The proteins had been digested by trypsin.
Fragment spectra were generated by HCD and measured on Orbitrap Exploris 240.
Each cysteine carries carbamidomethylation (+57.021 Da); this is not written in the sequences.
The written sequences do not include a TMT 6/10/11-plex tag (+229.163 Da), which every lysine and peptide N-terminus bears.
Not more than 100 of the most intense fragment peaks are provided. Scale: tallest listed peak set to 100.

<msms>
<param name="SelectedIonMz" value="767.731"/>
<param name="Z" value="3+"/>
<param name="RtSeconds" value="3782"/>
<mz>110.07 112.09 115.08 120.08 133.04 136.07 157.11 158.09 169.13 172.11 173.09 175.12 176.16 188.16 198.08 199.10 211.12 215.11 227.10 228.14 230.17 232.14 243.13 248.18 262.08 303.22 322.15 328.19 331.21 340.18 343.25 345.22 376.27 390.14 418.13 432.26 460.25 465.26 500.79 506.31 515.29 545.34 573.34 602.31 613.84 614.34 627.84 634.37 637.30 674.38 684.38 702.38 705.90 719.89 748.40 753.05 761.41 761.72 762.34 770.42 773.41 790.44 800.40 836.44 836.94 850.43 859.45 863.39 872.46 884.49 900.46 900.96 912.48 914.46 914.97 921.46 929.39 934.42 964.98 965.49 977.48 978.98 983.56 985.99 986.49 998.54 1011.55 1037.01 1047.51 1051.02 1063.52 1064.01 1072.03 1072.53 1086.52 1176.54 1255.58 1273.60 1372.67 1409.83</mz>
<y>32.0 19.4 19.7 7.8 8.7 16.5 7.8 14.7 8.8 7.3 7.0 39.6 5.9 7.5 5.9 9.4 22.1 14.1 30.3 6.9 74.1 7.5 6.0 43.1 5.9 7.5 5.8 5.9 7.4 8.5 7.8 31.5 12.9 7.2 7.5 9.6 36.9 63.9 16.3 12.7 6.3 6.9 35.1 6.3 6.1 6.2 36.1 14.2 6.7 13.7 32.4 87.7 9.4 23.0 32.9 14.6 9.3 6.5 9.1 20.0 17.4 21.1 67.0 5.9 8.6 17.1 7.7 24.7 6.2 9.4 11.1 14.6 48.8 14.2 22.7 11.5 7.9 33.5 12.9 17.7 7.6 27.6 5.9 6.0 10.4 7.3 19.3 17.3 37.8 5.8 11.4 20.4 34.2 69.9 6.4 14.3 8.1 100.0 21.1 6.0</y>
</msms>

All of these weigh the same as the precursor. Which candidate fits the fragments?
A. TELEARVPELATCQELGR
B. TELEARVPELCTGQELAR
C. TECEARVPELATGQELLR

Candidate A, TELEARVPELATCQELGR. Matched b and y ions per candidate: 26 for A, 17 for B and 7 for C.

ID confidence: 99%
Annotated peaks: 175.12 = y1; 232.14 = y2; 345.22 = y3; 602.31 = y5; 762.34 = y6; 863.39 = y7; 934.42 = y8; 1047.51 = y9; 1176.54 = y10; 1273.60 = y11; 637.30 = y11++; 1372.67 = y12; 800.40 = y14++; 921.46 = y16++; 985.99 = y17++; 331.21 = b1; 460.25 = b2; 573.34 = b3; 702.38 = b4; 773.41 = b5; 465.26 = b6++; 627.84 = b9++; 684.38 = b10++; 719.89 = b11++; 770.42 = b12++; 850.43 = b13++; 914.46 = b14++; 978.98 = b15++; 157.11 = y1-H2O; 158.09 = y1-NH3; 215.11 = y2-NH3; 328.19 = y3-NH3; 1255.58 = y11-H2O; 977.48 = y17-NH3++; 912.48 = b6-NH3; 1011.55 = b7-NH3; 761.41 = b12-H2O++; 303.22 = a1; 432.26 = a2; 545.34 = a3; 674.38 = a4; 761.72 = precursor-H2O+++; 173.09 = internal AT; 199.10 = internal PE-CO; 227.10 = internal PE; 228.14 = internal AR; 243.13 = internal EL; 262.08 = internal TC; 340.18 = internal PEL; 390.14 = internal TCQ; 418.13 = internal CQE; 112.09 = immonium R-NH3; 133.04 = immonium C(cam); 230.17 = cleaved tag; 914.97 = b14++ isotope; 986.49 = y17++ isotope